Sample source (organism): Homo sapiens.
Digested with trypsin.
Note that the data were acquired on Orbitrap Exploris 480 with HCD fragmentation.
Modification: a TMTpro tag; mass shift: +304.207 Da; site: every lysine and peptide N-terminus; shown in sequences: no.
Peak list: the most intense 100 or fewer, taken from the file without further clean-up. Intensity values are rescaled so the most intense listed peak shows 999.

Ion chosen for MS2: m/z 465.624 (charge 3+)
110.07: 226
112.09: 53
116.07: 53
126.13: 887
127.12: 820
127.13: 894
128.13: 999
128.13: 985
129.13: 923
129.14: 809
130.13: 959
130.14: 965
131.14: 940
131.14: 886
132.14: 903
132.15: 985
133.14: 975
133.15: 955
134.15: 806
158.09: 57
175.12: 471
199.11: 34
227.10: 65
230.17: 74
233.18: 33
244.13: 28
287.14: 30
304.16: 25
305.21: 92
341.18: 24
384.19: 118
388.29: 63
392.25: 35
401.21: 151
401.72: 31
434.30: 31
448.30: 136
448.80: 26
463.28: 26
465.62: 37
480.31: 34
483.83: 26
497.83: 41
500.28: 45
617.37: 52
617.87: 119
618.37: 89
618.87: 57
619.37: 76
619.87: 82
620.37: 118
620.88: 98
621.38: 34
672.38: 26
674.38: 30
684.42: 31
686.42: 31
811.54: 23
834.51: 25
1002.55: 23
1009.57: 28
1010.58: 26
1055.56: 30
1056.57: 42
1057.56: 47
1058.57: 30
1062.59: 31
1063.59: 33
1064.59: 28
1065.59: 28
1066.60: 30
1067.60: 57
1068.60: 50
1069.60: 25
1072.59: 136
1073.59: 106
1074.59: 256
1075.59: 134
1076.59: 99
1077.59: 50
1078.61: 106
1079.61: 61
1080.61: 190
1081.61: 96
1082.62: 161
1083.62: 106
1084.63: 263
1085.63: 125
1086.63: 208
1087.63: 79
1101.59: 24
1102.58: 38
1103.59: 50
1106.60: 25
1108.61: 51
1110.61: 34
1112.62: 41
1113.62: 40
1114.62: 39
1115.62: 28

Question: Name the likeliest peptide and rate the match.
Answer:
  SAKVPER | 0.99

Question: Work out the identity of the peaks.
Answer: 112.09 (R-17 immonium), 126.13 (reporter ion), 127.12 (reporter ion), 127.13 (reporter ion), 128.13 (reporter ion), 128.13 (reporter ion), 129.13 (reporter ion), 129.14 (reporter ion), 130.13 (reporter ion), 130.14 (reporter ion), 131.14 (reporter ion), 131.14 (reporter ion), 132.14 (reporter ion), 132.15 (reporter ion), 133.14 (reporter ion), 133.15 (reporter ion), 134.15 (reporter ion), 158.09 (y1-17), 175.12 (y1), 287.14 (y2-17), 304.16 (y2), 305.21 (cleaved tag), 384.19 (y3-17), 392.25 (b1), 401.21 (y3), 448.30 (b3^2+), 448.80 (b3^2+ 13C), 463.28 (b2), 465.62 (parent^3+), 497.83 (b4^2+), 500.28 (y4)

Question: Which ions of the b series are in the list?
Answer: b1, b2, b3 and b4.